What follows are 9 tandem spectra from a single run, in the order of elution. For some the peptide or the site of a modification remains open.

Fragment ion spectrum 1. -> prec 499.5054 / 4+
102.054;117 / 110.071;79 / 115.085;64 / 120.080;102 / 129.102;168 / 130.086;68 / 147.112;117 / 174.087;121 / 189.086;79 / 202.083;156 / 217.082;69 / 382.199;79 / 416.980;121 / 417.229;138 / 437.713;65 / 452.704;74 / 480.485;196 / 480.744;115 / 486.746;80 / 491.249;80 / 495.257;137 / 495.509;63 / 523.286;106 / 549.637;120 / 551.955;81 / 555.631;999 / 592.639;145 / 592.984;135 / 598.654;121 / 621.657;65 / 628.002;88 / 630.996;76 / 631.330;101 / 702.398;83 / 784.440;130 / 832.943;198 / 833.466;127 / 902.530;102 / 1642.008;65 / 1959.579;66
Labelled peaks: 147.112 [y1] | 702.398 [y6] | 523.286 [y14 3+] | 832.943 [y15 2+] | 555.631 [y15 3+] | 416.980 [y15 4+] | 598.654 [y16 3+] | 202.083 [b2] | 129.102 [y1-H2O] | 130.086 [y1-NH3] | 480.744 [b9-H2O 2+] | 174.087 [a2] | 495.257 [parent-NH3 4+] | 189.086 [internal SE-CO] | 217.082 [internal SE] | 102.054 [immonium E] | 110.071 [immonium H] | 417.229 [y15 4+ 13C] | 495.509 [parent-NH3 4+ 13C]
Assignment: NSEPSARHVDSLSQRSPK
Confidence: 90%
Residues the ladder does not order: N1-S2, S5-L12, S13-P17

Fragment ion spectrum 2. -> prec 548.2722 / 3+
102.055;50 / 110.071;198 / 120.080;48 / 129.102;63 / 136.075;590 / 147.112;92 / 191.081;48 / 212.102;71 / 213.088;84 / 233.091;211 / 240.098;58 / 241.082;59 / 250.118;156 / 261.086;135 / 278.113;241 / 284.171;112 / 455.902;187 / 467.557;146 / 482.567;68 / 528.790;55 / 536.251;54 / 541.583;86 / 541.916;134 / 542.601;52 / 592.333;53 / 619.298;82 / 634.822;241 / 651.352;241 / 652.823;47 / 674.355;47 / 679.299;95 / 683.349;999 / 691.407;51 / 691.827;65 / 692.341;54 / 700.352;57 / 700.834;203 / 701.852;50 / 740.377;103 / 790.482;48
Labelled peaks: 147.112 [y1] | 528.790 [y9 2+] | 634.822 [y11 2+] | 683.349 [y12 2+] | 455.902 [y12 3+] | 740.377 [y13 2+] | 278.113 [b2] | 129.102 [y1-H2O] | 674.355 [y6-NH3] | 651.352 [y12-CH4SO 2+] | 261.086 [b2-NH3] | 250.118 [a2] | 542.601 [parent-NH3 3+] | 212.102 [internal NP] | 213.088 [internal PD] | 102.055 [immonium E] | 110.071 [immonium H] | 136.075 [immonium Y]
Assignment: YNPPDHEVVAM(+15.99)ARK
Confidence: 90%
Residues the ladder does not order: P4-D5, H6-R13

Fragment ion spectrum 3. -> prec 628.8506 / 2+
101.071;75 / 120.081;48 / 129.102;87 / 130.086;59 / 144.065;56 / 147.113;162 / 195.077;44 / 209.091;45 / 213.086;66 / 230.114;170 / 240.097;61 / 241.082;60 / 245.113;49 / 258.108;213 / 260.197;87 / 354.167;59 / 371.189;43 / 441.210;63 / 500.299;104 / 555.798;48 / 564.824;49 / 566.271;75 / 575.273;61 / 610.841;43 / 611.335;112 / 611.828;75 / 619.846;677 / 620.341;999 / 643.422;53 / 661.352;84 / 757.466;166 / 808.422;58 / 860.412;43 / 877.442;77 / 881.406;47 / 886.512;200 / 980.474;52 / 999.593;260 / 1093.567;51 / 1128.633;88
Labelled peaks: 147.113 [y1] | 260.197 [y2] | 643.422 [y5] | 757.466 [y6] | 886.512 [y7] | 999.593 [y8] | 500.299 [y8 2+] | 1128.633 [y9] | 564.824 [y9 2+] | 258.108 [b2] | 371.189 [b3] | 555.798 [b9 2+] | 129.102 [y1-H2O] | 130.086 [y1-NH3] | 240.097 [b2-H2O] | 241.082 [b2-NH3] | 354.167 [b3-NH3] | 881.406 [b7-NH3] | 441.210 [b7-NH3 2+] | 980.474 [b8-NH3] | 1093.567 [b9-NH3] | 101.071 [a1] | 230.114 [a2] | 619.846 [parent-H2O 2+] | 620.341 [parent-NH3 2+]
Assignment: QELENQRVLK
Confidence: 99%
Residues the ladder does not order: Q6-V8

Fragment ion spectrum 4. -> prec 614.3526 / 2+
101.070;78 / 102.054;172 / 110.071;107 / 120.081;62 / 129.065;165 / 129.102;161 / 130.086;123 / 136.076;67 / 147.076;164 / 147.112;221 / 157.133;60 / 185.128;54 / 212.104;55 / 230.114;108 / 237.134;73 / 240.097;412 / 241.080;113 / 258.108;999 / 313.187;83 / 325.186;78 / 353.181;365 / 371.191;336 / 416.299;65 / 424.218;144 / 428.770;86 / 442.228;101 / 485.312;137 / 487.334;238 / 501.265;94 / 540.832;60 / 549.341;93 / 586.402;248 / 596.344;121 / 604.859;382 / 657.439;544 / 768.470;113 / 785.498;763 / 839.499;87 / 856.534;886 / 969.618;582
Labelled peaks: 147.112 [y1] | 416.299 [y3] | 487.334 [y4] | 586.402 [y5] | 657.439 [y6] | 785.498 [y7] | 856.534 [y8] | 428.770 [y8 2+] | 969.618 [y9] | 485.312 [y9 2+] | 549.341 [y10 2+] | 258.108 [b2] | 371.191 [b3] | 442.228 [b4] | 129.102 [y1-H2O] | 130.086 [y1-NH3] | 768.470 [y7-NH3] | 839.499 [y8-NH3] | 540.832 [y10-NH3 2+] | 240.097 [b2-H2O] | 241.080 [b2-NH3] | 353.181 [b3-H2O] | 424.218 [b4-H2O] | 102.054 [a1] | 230.114 [a2] | 604.859 [parent-H2O 2+] | 157.133 [internal LA-CO] | 185.128 [internal LA] | 313.187 [internal QLA] | 101.070 [immonium Q]
Assignment: EQLAQAVARIK isolated at M+1
Confidence: 90%
Residues the ladder does not order: R9-I10

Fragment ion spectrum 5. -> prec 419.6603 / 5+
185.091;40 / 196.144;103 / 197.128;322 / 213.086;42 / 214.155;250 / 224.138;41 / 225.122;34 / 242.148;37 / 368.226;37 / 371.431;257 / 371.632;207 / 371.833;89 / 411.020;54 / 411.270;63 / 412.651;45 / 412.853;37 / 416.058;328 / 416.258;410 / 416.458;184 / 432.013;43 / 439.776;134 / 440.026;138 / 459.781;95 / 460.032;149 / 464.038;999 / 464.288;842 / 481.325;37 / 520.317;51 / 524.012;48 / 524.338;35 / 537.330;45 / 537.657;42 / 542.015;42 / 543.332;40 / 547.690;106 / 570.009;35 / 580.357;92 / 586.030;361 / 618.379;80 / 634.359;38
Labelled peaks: 481.325 [y11 3+] | 524.012 [y12 3+] | 547.690 [y13 3+] | 586.030 [y14 3+] | 618.379 [y15 3+] | 371.431 [y15 5+] | 242.148 [b2] | 224.138 [b2-H2O] | 225.122 [b2-NH3] | 214.155 [a2] | 416.058 [parent-H2O 5+] | 416.258 [parent-NH3 5+] | 371.632 [y15 5+ 13C] | 371.833 [y15 5+ 13C2] | 416.458 [parent-NH3 5+ 13C]
Assignment: QLPDAQLLARRFLLRRK
Confidence: 90%
Residues the ladder does not order: Q1-L2, L7-K17

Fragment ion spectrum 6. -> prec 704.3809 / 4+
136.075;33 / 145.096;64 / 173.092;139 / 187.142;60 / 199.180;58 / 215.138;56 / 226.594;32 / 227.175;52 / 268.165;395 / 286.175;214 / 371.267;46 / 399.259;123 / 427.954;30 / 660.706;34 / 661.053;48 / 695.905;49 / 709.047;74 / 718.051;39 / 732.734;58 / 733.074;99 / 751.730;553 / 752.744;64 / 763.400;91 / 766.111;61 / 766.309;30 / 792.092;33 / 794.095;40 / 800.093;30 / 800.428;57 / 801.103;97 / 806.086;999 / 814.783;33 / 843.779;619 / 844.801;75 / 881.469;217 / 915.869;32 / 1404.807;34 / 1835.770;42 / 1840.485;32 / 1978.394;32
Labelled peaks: 660.706 [y17 3+] | 751.730 [y20 3+] | 806.086 [y21 3+] | 843.779 [y22 3+] | 881.469 [y23 3+] | 173.092 [b2] | 286.175 [b3] | 399.259 [b4] | 268.165 [b3-H2O] | 145.096 [a2] | 371.267 [a4] | 187.142 [internal TI-CO] | 199.180 [internal IL-CO] | 215.138 [internal TI] | 227.175 [internal IL] | 136.075 [immonium Y]
Assignment: ATILYGSETGRAQSYAQQLGRLFRK
Confidence: 90%
Residues the ladder does not order: A1-T2, G6-E8, T9-K25

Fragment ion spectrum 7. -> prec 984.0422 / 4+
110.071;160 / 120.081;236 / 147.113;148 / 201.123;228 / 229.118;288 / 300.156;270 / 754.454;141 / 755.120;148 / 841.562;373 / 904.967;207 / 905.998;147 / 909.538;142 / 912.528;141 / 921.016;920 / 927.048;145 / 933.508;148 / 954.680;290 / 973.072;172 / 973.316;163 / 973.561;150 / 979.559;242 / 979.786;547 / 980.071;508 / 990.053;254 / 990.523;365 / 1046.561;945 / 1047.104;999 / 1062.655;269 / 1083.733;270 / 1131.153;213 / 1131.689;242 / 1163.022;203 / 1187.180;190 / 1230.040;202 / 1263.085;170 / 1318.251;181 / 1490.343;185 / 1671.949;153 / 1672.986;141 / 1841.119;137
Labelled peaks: 147.113 [y1] | 841.562 [y7] | 921.016 [y16 2+] | 1131.153 [y20 2+] | 229.118 [b2] | 300.156 [b3] | 904.967 [b15 2+] | 1046.561 [b18 2+] | 201.123 [a2] | 110.071 [immonium H] | 120.081 [immonium F]
Assignment: DLAFTLEERQQLNIHGLLPPSFNSQEIQVLRVVK isolated at M+1
Confidence: 60%

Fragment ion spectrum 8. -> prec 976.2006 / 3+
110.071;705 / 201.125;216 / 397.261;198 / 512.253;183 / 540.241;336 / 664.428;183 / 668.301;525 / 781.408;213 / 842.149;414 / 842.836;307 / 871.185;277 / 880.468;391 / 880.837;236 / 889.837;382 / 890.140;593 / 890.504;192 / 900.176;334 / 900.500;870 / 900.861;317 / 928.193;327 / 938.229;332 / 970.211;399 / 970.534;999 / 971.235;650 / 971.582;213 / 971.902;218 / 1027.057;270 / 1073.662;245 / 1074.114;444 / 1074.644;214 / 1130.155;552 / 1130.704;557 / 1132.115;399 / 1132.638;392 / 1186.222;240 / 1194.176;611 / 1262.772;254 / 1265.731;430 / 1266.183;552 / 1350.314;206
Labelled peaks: 397.261 [y3] | 1130.155 [y20 2+] | 1194.176 [y21 2+] | 540.241 [b5] | 668.301 [b6] | 1132.115 [b20 2+] | 201.125 [a2] | 970.211 [parent-H2O 3+] | 970.534 [parent-NH3 3+] | 110.071 [immonium H]
Assignment: DLSSHQLNEFLAQTLQRAPLPLGHIK
Confidence: 60%

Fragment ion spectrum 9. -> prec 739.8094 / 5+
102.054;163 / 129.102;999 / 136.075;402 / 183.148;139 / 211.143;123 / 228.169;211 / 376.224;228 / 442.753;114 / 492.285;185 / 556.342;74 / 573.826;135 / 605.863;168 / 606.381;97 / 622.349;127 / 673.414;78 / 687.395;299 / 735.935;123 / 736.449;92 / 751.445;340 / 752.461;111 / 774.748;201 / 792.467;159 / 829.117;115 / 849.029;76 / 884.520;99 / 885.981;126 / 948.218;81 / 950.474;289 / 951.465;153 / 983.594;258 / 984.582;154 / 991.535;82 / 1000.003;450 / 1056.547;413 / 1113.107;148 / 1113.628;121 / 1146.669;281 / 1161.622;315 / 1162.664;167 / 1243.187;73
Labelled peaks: 751.445 [y7] | 376.224 [y7 2+] | 950.474 [y16 2+] | 1000.003 [y17 2+] | 1056.547 [y18 2+] | 1113.107 [y19 2+] | 1161.622 [y20 2+] | 774.748 [y20 3+] | 829.117 [y21 3+] | 228.169 [b2] | 556.342 [b10 2+] | 605.863 [b11 2+] | 687.395 [b12 2+] | 735.935 [b13 2+] | 792.467 [b14 2+] | 129.102 [y1-H2O] | 991.535 [y9-H2O] | 211.143 [b2-NH3] | 102.054 [immonium E] | 136.075 [immonium Y]
Assignment: VKPFVVRDAVVYPILVEFTREVEEEPGIHSLK
Confidence: 90%
Residues the ladder does not order: V1-K2, P3-V10, E17-E25, P26-K32

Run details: Sample species: Homo sapiens. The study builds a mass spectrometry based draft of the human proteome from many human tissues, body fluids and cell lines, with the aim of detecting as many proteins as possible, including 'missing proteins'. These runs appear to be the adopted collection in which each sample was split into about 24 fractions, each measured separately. Digestion enzyme: trypsin. Fragmentation by HCD.